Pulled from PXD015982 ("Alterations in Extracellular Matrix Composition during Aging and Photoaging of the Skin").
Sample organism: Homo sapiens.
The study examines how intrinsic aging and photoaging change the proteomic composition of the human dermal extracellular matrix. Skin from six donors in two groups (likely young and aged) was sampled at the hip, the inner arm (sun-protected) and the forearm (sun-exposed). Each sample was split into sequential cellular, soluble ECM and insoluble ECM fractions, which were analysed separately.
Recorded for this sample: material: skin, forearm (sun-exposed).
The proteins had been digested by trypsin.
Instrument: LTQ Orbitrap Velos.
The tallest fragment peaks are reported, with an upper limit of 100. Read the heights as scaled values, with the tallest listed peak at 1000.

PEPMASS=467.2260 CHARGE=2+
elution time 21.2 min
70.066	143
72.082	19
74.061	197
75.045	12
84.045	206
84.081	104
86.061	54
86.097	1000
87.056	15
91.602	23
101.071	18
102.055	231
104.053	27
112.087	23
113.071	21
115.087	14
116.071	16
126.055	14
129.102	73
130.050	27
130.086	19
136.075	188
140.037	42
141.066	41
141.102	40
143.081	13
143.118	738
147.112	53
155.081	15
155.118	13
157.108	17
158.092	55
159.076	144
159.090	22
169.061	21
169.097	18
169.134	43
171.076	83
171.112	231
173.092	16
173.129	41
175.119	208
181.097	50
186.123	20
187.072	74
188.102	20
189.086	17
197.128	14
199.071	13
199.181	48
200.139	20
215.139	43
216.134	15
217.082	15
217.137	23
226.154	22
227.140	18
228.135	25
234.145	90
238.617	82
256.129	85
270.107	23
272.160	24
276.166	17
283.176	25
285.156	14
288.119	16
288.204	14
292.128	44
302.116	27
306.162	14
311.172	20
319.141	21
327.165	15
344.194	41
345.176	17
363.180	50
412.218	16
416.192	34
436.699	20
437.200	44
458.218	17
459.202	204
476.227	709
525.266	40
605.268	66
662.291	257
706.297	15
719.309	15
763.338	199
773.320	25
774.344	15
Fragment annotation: y1 at 175.12 | y4 at 476.23 | y4^2+ at 238.62 | y5 at 605.27 | y6 at 662.29 | y7 at 763.34 | b2 at 171.11 | b3 at 272.16 | b5 at 458.22 | y1-H2O at 157.11 | y1-NH3 at 158.09 | y4-NH3 at 459.20 | b4-H2O at 311.17 | a2 at 143.12 | int(TG-H2O) at 141.07 | int(PG) at 155.08 | int(TG) at 159.08 | int(GE-H2O) at 169.06 | int(GE) at 187.07 | int(LT-H2O) at 197.13 | int(LT) at 215.14 | int(TGE-H2O) at 270.11 | int(TGE) at 288.12 | int(PGM[+15.9949]) at 302.12 | imm. P at 70.07 | imm. T at 74.06 | imm. E-H2O at 84.05 | imm. L/I at 86.10 | imm. E at 102.06 | imm. M at 104.05 | imm. R-NH3 at 112.09
Peptide: GLTGEPGM[+15.9949]R
Estimated probability: 55%
Competing matches: GLTGEP[+15.9949]GMR - 45%
The peaks do not settle the modification site.
Protein match: Collagen alpha-1(XVII) chain (COL17A1, Q9UMD9) | Protein's organism: Homo sapiens | Measured neutral mass: 932.437 Da